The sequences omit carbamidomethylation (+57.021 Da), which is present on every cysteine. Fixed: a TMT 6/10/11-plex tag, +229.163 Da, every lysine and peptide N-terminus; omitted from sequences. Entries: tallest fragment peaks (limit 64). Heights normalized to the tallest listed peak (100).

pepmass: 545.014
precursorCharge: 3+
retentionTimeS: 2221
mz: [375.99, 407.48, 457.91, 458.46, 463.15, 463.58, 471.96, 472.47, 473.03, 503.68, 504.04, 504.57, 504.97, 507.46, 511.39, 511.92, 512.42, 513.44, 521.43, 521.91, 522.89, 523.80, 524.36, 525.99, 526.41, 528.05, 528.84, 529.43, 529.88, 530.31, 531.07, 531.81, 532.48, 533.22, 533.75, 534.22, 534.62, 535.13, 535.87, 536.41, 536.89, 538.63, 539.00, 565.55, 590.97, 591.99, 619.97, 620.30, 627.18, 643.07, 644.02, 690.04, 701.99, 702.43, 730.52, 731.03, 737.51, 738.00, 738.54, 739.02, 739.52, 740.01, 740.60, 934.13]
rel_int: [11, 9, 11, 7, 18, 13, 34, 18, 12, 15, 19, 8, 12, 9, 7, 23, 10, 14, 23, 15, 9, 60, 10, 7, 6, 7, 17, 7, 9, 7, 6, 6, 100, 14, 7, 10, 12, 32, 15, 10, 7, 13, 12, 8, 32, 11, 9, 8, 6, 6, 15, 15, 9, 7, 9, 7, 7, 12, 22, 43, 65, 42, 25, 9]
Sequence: KLNEVSQK
Confidence: 95%
Other candidates: none
Modified residues: only the fixed ones | Molecular formula: C64[13C]12H132N15[15N]3O20 | Theoretical neutral mass: 1632.0179 Da | Explained intensity: 21% | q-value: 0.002 | Protein's organism: Homo sapiens | Measured neutral mass: 1632.020 Da | Termini: one end was not made by the enzyme
Annotation: 375.99 y1, 504.04 y2, 590.97 y3, 690.04 y4, 523.80 y7^2, 407.48 b3^2, 471.96 b4^2, 521.91 b5^2, 539.00 precursor-H2O^3, 591.99 y3 isotope

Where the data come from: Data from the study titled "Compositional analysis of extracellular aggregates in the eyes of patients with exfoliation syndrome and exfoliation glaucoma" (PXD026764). Species sampled: Homo sapiens. Recorded for this sample: material: lens capsule; fraction: 29% acetonitrile elution step. Digestion protease: trypsin. For these measurements the instrument was Orbitrap Fusion and fragmentation was done by CID. Fragment tolerance: 0.5 m/z.